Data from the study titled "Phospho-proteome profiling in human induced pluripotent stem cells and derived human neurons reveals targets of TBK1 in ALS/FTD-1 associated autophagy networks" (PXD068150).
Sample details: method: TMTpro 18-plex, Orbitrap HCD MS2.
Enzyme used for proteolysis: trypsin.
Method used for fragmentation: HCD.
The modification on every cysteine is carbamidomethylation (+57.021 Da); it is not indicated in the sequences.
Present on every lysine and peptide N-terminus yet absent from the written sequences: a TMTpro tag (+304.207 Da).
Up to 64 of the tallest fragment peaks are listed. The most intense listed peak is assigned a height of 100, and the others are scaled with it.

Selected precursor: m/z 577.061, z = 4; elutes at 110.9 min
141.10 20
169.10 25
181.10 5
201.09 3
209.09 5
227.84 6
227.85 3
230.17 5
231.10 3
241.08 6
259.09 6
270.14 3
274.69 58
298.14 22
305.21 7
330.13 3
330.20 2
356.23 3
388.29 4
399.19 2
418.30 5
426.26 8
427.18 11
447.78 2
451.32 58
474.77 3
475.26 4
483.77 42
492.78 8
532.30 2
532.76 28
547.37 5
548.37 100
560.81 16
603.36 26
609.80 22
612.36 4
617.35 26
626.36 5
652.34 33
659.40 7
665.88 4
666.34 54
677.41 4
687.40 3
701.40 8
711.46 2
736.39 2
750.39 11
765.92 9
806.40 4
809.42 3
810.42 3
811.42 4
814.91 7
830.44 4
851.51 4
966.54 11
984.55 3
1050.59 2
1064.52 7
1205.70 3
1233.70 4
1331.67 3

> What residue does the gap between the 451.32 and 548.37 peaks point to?
The residue mass of proline (P) is 97.05, which matches the gap of 97.05.

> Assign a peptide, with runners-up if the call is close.
IHRAS[Phospho]DPGLPAEEPK (0.99)

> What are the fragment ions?
- 548.37: y2
- 451.32: y1
- 274.69: y2^2
- 666.34: b9^2
- 483.77: b6-H3PO4^2
- 532.76: b6^2
- 617.35: b9-H3PO4^2
- 169.10: internal-PA
- 609.80: b8^2
- 298.14: internal-PAE
- 141.10: internal-PA-CO
- 560.81: b8-H3PO4^2
- 750.39: b11^2
- 427.18: internal-PAEE
- 966.54: b6-H3PO4
- 765.92: b12-H3PO4^2
- 701.40: b11-H3PO4^2
- 426.26: b5-H3PO4^2
- 814.91: b12^2
- 305.21: whole tag
- 659.40: y3-H2O
- 1064.52: b6
- 259.09: internal-EE
- 241.08: internal-EE-H2O
- 418.30: b1
- 665.88: b10-H3PO4^2
- 677.41: y3
- 1233.70: b9-H3PO4
- 830.44: b13-H3PO4^2
- 851.51: b5-H3PO4
- 201.09: internal-AE
- 356.23: b3^2
- 231.10: internal-EE-CO
- 1331.67: b9
- 330.13: internal-AEE
- 532.30: b7-H3PO4^2
- 330.20: y3-H2O^2
- 711.46: b3